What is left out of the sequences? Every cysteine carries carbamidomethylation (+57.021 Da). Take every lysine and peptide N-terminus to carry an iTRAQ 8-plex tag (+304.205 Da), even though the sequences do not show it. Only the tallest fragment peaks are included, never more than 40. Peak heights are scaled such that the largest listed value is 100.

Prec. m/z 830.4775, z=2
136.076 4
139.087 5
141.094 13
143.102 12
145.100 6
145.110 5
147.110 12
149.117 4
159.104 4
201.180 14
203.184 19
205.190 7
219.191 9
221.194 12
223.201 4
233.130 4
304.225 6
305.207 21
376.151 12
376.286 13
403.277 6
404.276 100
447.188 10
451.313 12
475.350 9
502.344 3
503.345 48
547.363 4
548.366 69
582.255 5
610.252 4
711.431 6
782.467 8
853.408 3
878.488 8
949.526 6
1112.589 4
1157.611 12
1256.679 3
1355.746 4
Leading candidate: VVPYDAYPK
Match confidence: 0.99
Modified residues: only the fixed ones
Molecular formula: C65[13C]14H122N16[15N]2O20
Cleavages seen: 6 of 8
Order taken from the database: P3-D5
Peak assignments:
ion	m/z
y1	451.313
y2	548.366
y3	711.431
y4	782.467
y7	1157.611
y8	1256.679
b1	404.276
b2	503.345
b5	878.488
b6	949.526
b7	1112.589
a1	376.286
a2	475.350
internal-PYD	376.151
internal-PYDA	447.188
internal-PYDAY	610.252
imm. Y	136.076

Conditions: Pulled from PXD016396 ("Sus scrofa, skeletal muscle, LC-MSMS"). Derived from Sus scrofa domesticus. Weaned piglets were fed a control diet (1.31% lysine), a lysine-deficient diet (0.83%), or a lysine-deficient diet followed by rescue with the control level, to test whether satellite cells and the mTORC1 pathway mediate lysine-driven muscle growth. Longissimus dorsi muscle from day 28 was analysed by 8-plex iTRAQ proteomics, with the three diet groups multiplexed in each run. Sample details: run type: fraction series; strain: Duroc x Landrace x Large White crossbred; material: longissimus dorsi skeletal muscle; multiplexed diets: control (1.31% lysine), lysine deficiency (0.83% lysine), lysine rescue, pooled reference; fraction: 14. Cleavage enzyme: trypsin. Fragmentation: HCD; instrument: Orbitrap Fusion.